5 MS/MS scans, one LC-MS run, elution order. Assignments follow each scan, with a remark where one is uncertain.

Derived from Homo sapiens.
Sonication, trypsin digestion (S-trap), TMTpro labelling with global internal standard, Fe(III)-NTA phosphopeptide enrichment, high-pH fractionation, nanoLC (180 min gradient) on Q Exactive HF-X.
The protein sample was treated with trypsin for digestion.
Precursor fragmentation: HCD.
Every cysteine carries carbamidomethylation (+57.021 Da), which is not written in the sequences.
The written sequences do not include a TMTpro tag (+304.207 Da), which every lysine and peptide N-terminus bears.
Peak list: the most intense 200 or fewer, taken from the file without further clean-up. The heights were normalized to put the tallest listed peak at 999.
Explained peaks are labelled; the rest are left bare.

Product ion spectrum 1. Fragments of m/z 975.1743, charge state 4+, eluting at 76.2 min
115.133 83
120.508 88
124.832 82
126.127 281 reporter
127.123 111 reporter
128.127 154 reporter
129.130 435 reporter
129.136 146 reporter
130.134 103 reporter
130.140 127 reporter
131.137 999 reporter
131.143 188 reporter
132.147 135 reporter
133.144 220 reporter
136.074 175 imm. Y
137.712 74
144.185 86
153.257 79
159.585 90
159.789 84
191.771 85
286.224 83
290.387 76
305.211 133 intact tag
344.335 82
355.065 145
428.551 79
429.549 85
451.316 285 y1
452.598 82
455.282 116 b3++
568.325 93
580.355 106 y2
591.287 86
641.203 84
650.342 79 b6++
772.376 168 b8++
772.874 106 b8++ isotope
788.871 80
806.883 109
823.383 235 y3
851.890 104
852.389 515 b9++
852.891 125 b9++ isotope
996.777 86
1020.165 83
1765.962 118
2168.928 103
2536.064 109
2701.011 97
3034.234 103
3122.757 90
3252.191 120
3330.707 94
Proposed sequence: GKDTCEEDCPGSTM[Oxidation]GYM[Oxidation]AQSTQY[Phospho]EK [80%]

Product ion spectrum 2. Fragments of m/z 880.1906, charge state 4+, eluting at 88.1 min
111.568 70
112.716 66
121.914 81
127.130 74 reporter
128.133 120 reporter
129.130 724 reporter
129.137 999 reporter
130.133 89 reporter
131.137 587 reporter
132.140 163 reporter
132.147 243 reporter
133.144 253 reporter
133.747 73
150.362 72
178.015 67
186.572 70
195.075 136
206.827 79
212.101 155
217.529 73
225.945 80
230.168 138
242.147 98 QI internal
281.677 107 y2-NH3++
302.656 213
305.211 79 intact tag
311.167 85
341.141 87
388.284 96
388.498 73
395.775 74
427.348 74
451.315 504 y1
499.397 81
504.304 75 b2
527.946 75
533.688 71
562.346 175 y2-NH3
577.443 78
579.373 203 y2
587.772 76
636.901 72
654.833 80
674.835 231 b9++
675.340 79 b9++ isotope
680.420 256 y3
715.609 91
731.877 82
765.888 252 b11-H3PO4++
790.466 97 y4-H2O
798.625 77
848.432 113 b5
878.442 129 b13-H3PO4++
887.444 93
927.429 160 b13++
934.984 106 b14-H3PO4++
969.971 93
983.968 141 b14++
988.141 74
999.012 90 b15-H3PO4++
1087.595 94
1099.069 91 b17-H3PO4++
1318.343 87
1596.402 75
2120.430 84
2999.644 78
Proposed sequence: QAESQSQERIS[Phospho]PQIQLSGQTEQTQK [85%]
Modified residues: phosphorylation on S11; Calculated mass: 3516.7707 Da; Precursor mass error: -10.6 ppm; Share of listed intensity explained: 65%; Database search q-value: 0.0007; Residues whose order the peaks leave open: Q1-A2, E3-Q5, S6-R9, I10-Q13, Q15-Q22

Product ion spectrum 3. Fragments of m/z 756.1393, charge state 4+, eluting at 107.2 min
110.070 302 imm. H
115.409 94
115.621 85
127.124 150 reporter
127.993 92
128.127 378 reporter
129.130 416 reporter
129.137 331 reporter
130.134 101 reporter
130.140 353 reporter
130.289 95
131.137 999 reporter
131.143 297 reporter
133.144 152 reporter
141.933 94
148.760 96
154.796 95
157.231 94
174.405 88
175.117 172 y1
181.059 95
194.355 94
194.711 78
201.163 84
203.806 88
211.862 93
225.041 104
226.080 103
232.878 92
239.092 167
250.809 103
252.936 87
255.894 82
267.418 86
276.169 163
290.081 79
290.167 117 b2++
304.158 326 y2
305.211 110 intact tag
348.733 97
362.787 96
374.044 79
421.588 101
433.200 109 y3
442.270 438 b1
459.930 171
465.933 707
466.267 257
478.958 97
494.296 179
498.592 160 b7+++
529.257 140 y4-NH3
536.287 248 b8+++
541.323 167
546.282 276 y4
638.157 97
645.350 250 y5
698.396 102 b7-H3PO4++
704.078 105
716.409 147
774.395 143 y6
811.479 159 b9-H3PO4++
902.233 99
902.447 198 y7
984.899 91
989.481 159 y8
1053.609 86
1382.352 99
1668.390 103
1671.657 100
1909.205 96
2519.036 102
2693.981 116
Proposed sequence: HHLS[Phospho]KSDLLANQSQEVLEER [50%] / HHLSKS[Phospho]DLLANQSQEVLEER [45%]
The doubt is over which residue is modified.

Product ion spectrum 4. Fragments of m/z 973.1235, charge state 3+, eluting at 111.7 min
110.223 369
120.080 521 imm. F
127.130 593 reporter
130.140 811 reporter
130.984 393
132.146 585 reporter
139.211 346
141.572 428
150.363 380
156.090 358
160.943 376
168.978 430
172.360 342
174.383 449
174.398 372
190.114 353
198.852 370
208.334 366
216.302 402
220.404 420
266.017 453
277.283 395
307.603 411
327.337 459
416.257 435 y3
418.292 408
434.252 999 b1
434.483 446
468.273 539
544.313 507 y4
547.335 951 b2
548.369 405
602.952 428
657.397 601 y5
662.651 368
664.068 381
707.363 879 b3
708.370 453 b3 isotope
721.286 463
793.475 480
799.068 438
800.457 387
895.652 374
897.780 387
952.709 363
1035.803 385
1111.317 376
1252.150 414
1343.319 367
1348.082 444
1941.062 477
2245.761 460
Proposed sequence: ELCQGQEAFVQQS[Phospho]QNELQQIR [90%]
Modified residues: phosphorylation on S13; Calculated mass: 2916.3762 Da; Precursor mass error: -9.4 ppm; Share of listed intensity explained: 31%; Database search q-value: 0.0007; Residues whose order the peaks leave open: Q4-E16, Q19-R21

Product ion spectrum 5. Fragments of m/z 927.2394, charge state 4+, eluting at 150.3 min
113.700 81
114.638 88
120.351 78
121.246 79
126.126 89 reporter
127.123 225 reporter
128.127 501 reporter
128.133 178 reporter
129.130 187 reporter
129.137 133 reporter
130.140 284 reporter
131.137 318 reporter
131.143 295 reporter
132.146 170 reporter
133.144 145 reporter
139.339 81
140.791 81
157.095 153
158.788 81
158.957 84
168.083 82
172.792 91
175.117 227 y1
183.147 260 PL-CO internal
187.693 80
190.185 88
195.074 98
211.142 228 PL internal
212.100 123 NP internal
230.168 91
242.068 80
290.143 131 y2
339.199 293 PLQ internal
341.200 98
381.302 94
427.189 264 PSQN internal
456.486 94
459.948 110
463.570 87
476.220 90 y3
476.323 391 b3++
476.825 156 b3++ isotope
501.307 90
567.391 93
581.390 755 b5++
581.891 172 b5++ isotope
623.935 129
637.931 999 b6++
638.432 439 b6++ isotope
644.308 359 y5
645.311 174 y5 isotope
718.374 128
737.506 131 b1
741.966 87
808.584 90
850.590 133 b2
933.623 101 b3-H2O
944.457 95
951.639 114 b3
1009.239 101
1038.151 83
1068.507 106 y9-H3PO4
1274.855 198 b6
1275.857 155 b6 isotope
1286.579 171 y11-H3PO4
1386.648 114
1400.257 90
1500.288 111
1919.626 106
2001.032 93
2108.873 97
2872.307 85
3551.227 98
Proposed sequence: KITPLLPSQNPSPLQVSMS[Phospho]LQNPAWDR [75%] / KITPLLPSQNPSPLQVS[Phospho]MSLQNPAWDR [10%]
The doubt is over which residue is modified.